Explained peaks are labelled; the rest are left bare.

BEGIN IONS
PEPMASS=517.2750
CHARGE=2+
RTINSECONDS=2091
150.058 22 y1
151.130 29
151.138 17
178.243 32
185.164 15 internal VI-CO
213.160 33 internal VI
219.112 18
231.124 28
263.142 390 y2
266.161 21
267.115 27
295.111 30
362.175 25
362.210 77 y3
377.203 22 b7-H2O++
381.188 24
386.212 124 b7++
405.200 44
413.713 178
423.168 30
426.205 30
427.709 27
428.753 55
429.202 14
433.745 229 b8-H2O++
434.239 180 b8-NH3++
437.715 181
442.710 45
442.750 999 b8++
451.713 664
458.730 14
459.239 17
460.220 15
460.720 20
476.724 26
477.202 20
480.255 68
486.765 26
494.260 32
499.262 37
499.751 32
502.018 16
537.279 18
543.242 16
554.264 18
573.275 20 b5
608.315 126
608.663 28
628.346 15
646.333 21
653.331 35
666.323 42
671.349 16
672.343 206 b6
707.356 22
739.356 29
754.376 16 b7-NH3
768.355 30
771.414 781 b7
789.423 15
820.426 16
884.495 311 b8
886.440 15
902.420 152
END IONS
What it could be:
1) NRSNTVVIM, probability 0.99
PTMs: none
Chemical formula: C42H76N14O14S
Explained intensity: 58%
Bonds covered: 4 of 8
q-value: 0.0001
Source protein: WD40 repeat-containing protein SMU1 (SMU1, Q2TAY7)
Order taken from the database: N1-T5

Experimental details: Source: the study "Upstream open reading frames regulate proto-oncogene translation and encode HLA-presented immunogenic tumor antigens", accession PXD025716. The sample was sourced from Homo sapiens. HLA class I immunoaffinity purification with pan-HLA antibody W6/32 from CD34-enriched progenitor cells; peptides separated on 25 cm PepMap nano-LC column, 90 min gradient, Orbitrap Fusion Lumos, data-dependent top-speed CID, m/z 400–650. Prep note: protease digestion skipped. Fragmentation was carried out by CID.